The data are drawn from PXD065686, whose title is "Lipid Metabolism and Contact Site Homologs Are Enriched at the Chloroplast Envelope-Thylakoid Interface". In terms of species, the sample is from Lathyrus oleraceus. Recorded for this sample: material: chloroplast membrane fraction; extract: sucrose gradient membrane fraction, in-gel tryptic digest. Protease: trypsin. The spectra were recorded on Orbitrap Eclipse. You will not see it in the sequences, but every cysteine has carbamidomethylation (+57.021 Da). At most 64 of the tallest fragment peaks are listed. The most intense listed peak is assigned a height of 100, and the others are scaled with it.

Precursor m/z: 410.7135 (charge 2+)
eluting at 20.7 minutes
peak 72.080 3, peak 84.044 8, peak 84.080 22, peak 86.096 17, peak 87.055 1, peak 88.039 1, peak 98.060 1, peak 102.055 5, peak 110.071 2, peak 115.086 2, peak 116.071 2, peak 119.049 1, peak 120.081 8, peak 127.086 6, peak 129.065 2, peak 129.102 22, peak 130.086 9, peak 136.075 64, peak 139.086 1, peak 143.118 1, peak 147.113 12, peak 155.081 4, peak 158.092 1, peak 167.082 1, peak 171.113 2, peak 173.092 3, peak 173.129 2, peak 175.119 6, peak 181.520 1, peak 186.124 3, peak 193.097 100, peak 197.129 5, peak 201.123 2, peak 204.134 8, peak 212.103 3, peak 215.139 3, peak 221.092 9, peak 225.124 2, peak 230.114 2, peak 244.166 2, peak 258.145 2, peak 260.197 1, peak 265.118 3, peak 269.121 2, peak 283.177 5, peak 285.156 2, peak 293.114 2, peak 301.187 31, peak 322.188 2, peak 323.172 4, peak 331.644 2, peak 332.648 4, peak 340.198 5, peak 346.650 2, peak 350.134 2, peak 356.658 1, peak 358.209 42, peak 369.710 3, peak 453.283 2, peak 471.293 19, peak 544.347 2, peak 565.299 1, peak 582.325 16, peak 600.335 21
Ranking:
1. GYELGPGK | 0.99
PTMs: none; Formula: C37H57N9O12; Source protein: Malonyl-CoA:ACP transacylase (MAT) domain-containing protein (KIW84_054376, A0A9D4WU58); Protein's organism: Pisum sativum; Neutral mass: 819.412 Da; Order not fixed by the main ion series: G1-Y2
Fragment matches: 193.097 a2+ | 136.075 imm(Y) | 358.209 y4+ | 301.187 y3+ | 129.102 y1-H2O+ | 84.080 imm(K-NH3) | 600.335 y6+ | 471.293 y5+ | 86.096 imm(L/I) | 582.325 y6-H2O+ | 147.113 y1+ | 130.086 y1-NH3+ | 221.092 b2+ | 84.044 imm(E-H2O) | 204.134 y2+ | 127.086 int(GP-CO) | 340.198 y4-H2O+ | 283.177 y3-H2O+ | 102.055 imm(E) | 155.081 int(GP) | 186.124 y2-H2O+ | 265.118 int(YE-CO) | 212.103 int(GPG) | 350.134 b3+ | 293.114 int(YE) | 171.113 int(LG) | 143.118 int(LG-CO)